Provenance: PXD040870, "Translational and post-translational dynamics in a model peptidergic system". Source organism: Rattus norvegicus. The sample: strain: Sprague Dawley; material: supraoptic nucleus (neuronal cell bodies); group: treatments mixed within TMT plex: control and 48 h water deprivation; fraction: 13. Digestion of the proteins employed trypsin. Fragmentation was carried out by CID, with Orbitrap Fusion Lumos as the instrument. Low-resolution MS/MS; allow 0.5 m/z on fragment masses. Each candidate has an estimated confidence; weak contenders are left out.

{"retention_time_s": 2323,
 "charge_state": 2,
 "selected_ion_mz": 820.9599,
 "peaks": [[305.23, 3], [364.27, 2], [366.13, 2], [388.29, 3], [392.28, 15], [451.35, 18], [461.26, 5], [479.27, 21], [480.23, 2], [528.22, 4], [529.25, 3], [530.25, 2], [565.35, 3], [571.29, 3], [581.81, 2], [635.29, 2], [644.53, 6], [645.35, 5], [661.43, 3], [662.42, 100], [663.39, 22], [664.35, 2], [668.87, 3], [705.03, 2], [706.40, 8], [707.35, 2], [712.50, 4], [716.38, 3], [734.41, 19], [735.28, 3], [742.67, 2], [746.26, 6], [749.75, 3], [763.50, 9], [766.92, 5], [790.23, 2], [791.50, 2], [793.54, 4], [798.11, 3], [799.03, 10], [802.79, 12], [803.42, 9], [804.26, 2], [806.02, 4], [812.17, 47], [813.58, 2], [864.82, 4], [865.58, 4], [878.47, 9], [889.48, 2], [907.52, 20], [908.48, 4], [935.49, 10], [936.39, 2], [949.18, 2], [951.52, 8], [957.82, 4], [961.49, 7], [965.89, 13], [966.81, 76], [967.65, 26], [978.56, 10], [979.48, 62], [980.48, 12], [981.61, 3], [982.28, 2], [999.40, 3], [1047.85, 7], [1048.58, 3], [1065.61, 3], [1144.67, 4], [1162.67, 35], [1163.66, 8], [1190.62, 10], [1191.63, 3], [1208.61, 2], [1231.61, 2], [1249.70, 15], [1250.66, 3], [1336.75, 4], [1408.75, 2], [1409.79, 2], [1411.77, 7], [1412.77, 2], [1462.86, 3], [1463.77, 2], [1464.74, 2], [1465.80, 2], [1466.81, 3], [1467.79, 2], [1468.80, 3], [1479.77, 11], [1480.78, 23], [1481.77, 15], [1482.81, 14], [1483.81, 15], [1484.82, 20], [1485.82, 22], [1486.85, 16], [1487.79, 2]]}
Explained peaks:
364.27  a1
392.28  b1
451.35  y1
461.26  b2-H2O
479.27  b2
480.23  b2 M+1
565.35  y2
662.42  y3
663.39  b4
664.35  b4 M+1
706.40  a5
716.38  b5-H2O
734.41  b5
735.28  b5 M+1
763.50  y4
803.42  b6-H2O
804.26  b6-H2O M+1
812.17  precursor-H2O^2
878.47  b7
889.48  y6-H2O
907.52  y6
908.48  y6 M+1
951.52  a8
978.56  y7
979.48  b8
980.48  b8 M+1
1065.61  y8
1144.67  y9-H2O
1162.67  y9
1163.66  y9 M+1
1190.62  b10
1191.63  b10 M+1
1249.70  y10
1250.66  y10 M+1
Putative IDs: {"(tmtpro)-SSPSASGTPNK(tmtpro)": "very strong"}
Modifications: a TMTpro tag on the N-terminus and a TMTpro tag on K11
Molecular formula: C57[13C]14H119N15[15N]4O24
Calculated monoisotopic mass: 1639.9026 Da
Error: +1.6 ppm
Bond coverage: 9 of 10
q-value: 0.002
Organism: Rattus norvegicus
Residues whose order the peaks leave open: S6-G7